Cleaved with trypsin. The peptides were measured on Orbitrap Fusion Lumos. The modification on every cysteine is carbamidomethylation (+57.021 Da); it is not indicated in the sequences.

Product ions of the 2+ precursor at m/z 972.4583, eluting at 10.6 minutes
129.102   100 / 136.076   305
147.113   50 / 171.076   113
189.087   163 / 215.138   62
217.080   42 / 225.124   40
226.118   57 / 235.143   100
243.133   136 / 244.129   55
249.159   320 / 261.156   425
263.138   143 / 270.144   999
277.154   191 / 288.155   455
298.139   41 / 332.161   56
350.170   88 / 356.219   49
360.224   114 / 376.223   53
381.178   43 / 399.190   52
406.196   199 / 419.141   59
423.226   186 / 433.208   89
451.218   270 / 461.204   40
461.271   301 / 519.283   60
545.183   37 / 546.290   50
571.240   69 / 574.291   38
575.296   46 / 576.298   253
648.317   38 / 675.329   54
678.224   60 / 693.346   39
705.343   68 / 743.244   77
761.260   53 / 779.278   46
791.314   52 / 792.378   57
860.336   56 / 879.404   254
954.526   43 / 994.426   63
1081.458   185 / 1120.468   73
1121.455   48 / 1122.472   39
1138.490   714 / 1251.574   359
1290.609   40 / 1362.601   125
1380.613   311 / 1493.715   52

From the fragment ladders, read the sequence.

The precursor sits at m/z 972.4583 with charge 2+, so the neutral mass is 1942.902 Da.

The y series is read from the C-terminus and starts from water plus a proton (19.018):
y1 147.113: +128.095 = K
y2 261.156: +114.043 = N
y3 360.224: +99.068 = V
y4 461.271: +101.047 = T
y5 576.298: +115.027 = D
y6 705.343: +129.045 = E
y7 792.378: +87.035 = S
y8 879.404: +87.026 = S
y9 994.426: +115.022 = D
y10 1081.458: +87.032 = S
y11 1138.490: +57.032 = G
y12 1251.574: +113.084 = L/I
y13 1380.613: +129.039 = E
y14 1493.715: +113.102 = L/I
Spacing between the final y ion and MH+: 450.19 = a stretch that the mass alone does not identify

b series (read from the N-terminus; start 1.007, a proton):
b2 189.087: +188.080 = a gap (could be G + M, or S + T, in either order)
b3 288.155: +99.068 = V
b4 451.218: +163.063 = Y
b6 693.346: +242.128 = a gap (could be E + L/I, or K + N, in either order)

Result: [188.080 Da]VYLELGSDSSEDTVNK, incomplete where a mass is shown. Each L may be isoleucine.

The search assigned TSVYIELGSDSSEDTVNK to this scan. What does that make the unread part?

188.080 = TS (calculated 188.080)
Its calculated mass is 1942.901 Da, and the precursor gives 1942.902.

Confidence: confident, 99%
Matched peaks: 270.144 b3-H2O, 1138.490 y11, 288.155 b3, 261.156 y2, 1251.574 y12, 249.159 int. YI-CO, 1380.613 y13, 136.076 imm. Y, 461.271 y4, 451.218 b4, 879.404 y8, 576.298 y5, 406.196 int. YIE, 277.154 int. YI, 423.226 a4, 1081.458 y10, 189.087 b2, 263.138 int. VY, 243.133 int. IE, 1362.601 y13-H2O, 360.224 y3, 171.076 b2-H2O, 235.143 int. VY-CO, 129.102 y1-H2O, 433.208 b4-H2O, 350.170 int. SVY, 1120.468 y11-H2O, 705.343 y6, 994.426 y9, 215.138 int. IE-CO, 519.283 int. YIEL, 419.141 int. DSSE, 792.378 y7, 332.161 int. SVY-H2O, 244.129 y2-NH3, 675.329 b6-H2O, 376.223 int. VYI, 1493.715 y14, 546.290 b5-H2O, 147.113 y1, 356.219 int. IEL, 1121.455 y11-NH3, 217.080 int. SE, 225.124 int. IE-H2O, 693.346 b6